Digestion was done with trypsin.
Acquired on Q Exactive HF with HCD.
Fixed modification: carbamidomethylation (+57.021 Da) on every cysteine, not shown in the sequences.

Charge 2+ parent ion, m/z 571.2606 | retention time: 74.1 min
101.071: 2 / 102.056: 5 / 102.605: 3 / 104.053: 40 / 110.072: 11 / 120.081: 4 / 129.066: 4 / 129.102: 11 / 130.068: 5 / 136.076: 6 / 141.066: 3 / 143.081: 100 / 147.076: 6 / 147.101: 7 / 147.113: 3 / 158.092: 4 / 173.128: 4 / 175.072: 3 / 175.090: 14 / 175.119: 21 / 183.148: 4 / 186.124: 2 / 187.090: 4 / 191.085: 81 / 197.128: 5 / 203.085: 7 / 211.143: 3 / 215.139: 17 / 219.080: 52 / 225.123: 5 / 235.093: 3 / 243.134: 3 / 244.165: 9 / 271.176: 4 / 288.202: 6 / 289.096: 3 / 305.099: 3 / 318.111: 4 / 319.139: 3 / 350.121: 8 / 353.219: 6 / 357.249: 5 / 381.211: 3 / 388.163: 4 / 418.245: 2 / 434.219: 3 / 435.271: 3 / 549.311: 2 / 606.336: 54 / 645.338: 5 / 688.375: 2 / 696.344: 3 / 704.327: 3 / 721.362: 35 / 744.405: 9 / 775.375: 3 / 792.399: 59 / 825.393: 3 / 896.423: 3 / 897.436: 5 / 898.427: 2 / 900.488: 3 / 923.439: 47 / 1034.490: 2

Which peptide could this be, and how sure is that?
SMMADGNFLR
Chance of being right: 99%

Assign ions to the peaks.
175.119,y1
288.202,y2
435.271,y3
549.311,y4
606.336,y5
721.362,y6
792.399,y7
923.439,y8
219.080,b2
350.121,b3
158.092,y1-NH3
271.176,y2-NH3
418.245,y3-NH3
775.375,y7-NH3
191.085,a2
175.090,int MA-CO
203.085,int MA
318.111,int MAD
319.139,int GNF
104.053,imm M
120.081,imm F

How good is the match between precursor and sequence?
Theoretical m/z 571.2601; mass error +0.9 ppm.

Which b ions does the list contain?
b2 and b3.

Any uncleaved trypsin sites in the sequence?
No missed sites.

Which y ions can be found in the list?
y1, y2, y3, y4, y5, y6, y7 and y8.